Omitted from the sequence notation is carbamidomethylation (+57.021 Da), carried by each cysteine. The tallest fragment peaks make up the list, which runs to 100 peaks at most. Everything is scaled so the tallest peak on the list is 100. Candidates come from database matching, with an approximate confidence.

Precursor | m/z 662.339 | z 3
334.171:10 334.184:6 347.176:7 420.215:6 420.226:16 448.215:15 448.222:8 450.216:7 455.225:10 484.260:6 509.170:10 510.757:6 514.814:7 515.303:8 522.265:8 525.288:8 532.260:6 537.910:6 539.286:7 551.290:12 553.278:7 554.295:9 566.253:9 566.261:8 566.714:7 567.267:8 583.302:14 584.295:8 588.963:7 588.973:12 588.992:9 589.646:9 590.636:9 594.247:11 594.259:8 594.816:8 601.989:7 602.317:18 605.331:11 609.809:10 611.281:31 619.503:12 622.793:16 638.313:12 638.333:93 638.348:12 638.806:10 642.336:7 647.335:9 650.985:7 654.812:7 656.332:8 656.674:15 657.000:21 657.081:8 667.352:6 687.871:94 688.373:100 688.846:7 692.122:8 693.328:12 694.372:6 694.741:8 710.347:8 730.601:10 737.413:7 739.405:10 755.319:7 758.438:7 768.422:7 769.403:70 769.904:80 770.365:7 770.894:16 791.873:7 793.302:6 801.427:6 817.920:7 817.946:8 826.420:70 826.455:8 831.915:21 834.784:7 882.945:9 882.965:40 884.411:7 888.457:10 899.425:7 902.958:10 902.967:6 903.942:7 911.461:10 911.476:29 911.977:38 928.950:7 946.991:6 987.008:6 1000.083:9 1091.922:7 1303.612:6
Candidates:
- YGLNYVSCSPFRVPVAR: 99%
Modifications: only the fixed ones | Share of listed intensity explained: 53% | From protein: pyruvate, phosphate dikinase (NEF87_001511, A0ABY6HRP1) | Observed mass: 1983.995 Da | Order not shown by the fragments: S9-R17
Labelled peaks: 514.814 y9^2 | 594.816 y10^2 | 638.333 y11^2 | 687.871 y12^2 | 769.403 y13^2 | 826.420 y14^2 | 882.965 y15^2 | 911.476 y16^2 | 334.171 b3 | 448.222 b4 | 611.281 b5 | 710.347 b6 | 817.920 y14-NH3^2 | 902.958 y16-NH3^2 | 594.259 b5-NH3 | 693.328 b6-NH3 | 420.226 a4 | 656.332 p-H2O^3 | 656.674 p-NH3^3 | 448.215 int(GLNY) | 688.373 y12^2 iso1 | 769.904 y13^2 iso1 | 911.977 y16^2 iso1

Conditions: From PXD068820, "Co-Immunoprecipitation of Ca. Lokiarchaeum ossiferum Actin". The sample was prepared from Candidatus Lokiarchaeum ossiferum. Conditions of this sample: material: formaldehyde-crosslinked cell lysate; treatment: anti-Lokiactin antibody pull-down; extract: immunoprecipitation, on-bead digest. The digesting enzyme was trypsin. Spectra were acquired on timsTOF HT.